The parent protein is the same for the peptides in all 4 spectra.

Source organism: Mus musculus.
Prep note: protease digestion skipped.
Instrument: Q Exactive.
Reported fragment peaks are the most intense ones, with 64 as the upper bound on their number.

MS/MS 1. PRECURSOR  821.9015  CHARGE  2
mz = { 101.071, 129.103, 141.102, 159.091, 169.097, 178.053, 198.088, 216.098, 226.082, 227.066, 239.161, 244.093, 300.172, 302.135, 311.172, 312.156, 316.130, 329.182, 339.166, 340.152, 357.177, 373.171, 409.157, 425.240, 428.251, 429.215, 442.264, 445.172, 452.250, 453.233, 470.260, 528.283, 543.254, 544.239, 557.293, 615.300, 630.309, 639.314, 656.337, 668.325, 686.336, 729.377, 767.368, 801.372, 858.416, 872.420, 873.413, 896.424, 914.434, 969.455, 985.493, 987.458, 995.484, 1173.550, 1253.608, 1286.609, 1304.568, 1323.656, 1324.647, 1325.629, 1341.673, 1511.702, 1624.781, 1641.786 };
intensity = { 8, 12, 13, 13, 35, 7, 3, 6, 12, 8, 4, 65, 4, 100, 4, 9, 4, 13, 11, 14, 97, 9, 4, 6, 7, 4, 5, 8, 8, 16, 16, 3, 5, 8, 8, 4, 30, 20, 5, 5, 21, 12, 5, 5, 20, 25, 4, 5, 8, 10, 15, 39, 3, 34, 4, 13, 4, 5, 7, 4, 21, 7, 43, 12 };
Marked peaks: 302.14 [y3], 357.18 [b3], 244.09 [b2], 987.46 [y9], 169.10 [int(AP)], 1173.55 [y10], 630.31 [y6], 1341.67 [b11], 639.31 [b5-NH3], 858.42 [y8], 470.26 [b4], 453.23 [b4-NH3], 340.15 [b3-NH3], 1286.61 [y11], 329.18 [a3], 159.09 [W immonium], 141.10 [int(AP-CO)], 729.38 [y7], 226.08 [b2-H2O], 339.17 [b3-H2O], 969.46 [y9-H2O], 373.17 [y4], 544.24 [int(WEEV)], 445.17 [int(WEE)], 227.07 [b2-NH3], 914.43 [b7], 101.07 [a1], 452.25 [b4-H2O], 1324.65 [b11-NH3], 428.25 [int(VKEA)], 216.10 [a2], 442.26 [a4], 896.42 [b7-H2O], 1323.66 [b11-H2O], 767.37 [b6-H2O], 656.34 [b5], 316.13 [int(WE)], 300.17 [int(LW)], 1253.61 [b10-NH3], 429.22 [int(LWE)], 995.48 [b8-H2O], 528.28 [int(DILW)]
Rank 1: QDILWEEVKEAPAD (almost certain)

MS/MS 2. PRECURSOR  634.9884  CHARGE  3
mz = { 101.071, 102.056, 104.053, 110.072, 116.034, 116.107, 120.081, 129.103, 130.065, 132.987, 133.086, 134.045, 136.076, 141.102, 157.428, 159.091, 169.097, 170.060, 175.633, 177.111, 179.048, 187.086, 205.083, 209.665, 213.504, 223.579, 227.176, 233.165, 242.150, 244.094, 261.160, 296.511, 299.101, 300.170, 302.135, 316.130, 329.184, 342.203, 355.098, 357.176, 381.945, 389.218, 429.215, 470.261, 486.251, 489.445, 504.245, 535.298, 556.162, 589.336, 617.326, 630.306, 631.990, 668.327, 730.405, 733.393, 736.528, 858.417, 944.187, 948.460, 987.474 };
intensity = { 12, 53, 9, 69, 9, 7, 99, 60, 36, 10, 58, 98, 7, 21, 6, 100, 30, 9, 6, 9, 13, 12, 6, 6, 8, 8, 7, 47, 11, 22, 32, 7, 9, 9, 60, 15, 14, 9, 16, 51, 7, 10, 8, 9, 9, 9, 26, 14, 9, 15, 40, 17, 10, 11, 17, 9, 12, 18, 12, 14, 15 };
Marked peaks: 159.09 [W immonium], 120.08 [F immonium], 134.05 [y1], 302.14 [y3], 102.06 [E immonium], 357.18 [int(LQD)], 233.17 [a2], 617.33 [b5], 261.16 [b2], 169.10 [int(AP)], 504.25 [b4], 244.09 [int(QD)], 141.10 [int(AP-CO)], 858.42 [y8], 730.41 [b6], 630.31 [y6], 316.13 [int(WE)], 987.47 [y9], 589.34 [a5], 329.18 [int(KEA)], 101.07 [Q immonium], 242.15 [int(LQ)], 389.22 [b3], 470.26 [int(LQDI)], 116.03 [y1-H2O], 300.17 [int(LW)], 342.20 [int(DIL)], 429.22 [int(LWE)], 227.18 [int(IL)], 205.08 [y2]
Rank 1: FLQDILWEEVKEAPAD (almost certain)

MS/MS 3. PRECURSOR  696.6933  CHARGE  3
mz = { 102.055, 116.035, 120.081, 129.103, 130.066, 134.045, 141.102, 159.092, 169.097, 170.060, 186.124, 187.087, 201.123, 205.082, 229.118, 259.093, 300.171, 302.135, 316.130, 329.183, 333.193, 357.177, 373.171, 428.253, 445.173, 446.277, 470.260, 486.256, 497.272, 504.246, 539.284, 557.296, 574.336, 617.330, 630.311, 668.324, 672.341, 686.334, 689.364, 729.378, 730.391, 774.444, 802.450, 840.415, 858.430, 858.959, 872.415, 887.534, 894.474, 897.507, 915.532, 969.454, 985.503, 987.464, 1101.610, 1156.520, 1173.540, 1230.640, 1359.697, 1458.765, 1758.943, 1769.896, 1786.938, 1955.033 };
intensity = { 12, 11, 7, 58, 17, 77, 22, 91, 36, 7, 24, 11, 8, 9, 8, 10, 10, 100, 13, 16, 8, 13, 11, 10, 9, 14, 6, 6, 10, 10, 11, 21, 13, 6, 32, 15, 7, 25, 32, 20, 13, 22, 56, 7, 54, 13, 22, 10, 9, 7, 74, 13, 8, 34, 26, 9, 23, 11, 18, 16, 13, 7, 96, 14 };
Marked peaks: 302.14 [y3], 1786.94 [b15], 159.09 [W immonium], 134.05 [y1], 915.53 [b8], 802.45 [b7], 169.10 [b2-NH3], 987.46 [y9], 689.36 [b6], 630.31 [y6], 1101.61 [b9], 186.12 [b2], 1173.54 [y10], 729.38 [y7], 1359.70 [b11], 329.18 [int(KEA)], 1458.77 [b12], 1955.03 [b17], 446.28 [b4], 357.18 [int(LQD)], 1758.94 [a15], 316.13 [int(WE)], 969.45 [y9-H2O], 574.34 [b5], 102.06 [E immonium], 116.04 [y1-H2O], 373.17 [y4], 428.25 [int(VKEA)], 300.17 [int(LW)], 504.25 [int(FLQD)], 259.09 [int(EE)], 887.53 [a8], 205.08 [y2], 445.17 [int(WEE)], 1156.52 [y10-NH3], 229.12 [int(DI)], 201.12 [int(DI-CO)], 333.19 [b3], 840.42 [y8-H2O], 120.08 [F immonium], 672.34 [b6-NH3], 486.26 [int(EEVK)], 470.26 [int(LQDI)]
Rank 1: GKFLQDILWEEVKEAPAD (almost certain)

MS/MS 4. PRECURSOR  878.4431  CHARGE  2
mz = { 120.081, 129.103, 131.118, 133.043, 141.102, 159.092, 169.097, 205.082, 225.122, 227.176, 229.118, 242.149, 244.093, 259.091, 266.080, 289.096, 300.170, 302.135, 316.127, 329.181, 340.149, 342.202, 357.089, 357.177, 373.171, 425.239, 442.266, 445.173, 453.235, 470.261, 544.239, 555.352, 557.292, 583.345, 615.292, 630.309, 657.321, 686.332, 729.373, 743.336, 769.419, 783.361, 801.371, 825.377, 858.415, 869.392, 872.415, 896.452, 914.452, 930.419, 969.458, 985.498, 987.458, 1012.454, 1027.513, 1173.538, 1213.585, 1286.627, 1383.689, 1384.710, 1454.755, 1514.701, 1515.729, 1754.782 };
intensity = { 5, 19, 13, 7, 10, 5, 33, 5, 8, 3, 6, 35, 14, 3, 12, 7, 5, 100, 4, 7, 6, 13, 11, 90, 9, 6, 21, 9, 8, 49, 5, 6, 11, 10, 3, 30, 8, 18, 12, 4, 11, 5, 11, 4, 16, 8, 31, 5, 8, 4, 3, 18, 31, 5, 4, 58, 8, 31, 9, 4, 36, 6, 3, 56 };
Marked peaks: 302.14 [y3], 357.18 [b3], 1173.54 [y10], 470.26 [b4], 1454.76 [b12], 242.15 [b2], 169.10 [int(AP)], 987.46 [y9], 1286.63 [y11], 630.31 [y6], 442.27 [a4], 858.42 [y8], 244.09 [int(QD)], 342.20 [int(DIL)], 729.37 [y7], 769.42 [b6], 583.35 [b5], 141.10 [int(AP-CO)], 445.17 [int(WEE)], 373.17 [y4], 225.12 [b2-NH3], 453.24 [b4-NH3], 329.18 [a3], 555.35 [a5], 340.15 [b3-NH3], 229.12 [int(DI)], 159.09 [W immonium], 544.24 [int(WEEV)], 300.17 [int(LW)], 205.08 [y2], 316.13 [int(WE)], 1027.51 [b8], 969.46 [y9-H2O], 259.09 [int(EE)], 227.18 [int(IL)]
Rank 1: LQDILWEEVKEAPAD (almost certain)

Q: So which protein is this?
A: Appetite-regulating hormone (Ghrl, Q9EQX0).

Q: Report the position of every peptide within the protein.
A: GKFLQDILWEEVKEAPAD (99-116), FLQDILWEEVKEAPAD (101-116), LQDILWEEVKEAPAD (102-116), QDILWEEVKEAPAD (103-116).

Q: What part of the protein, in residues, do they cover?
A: 15% of the sequence (18 out of 117 residues).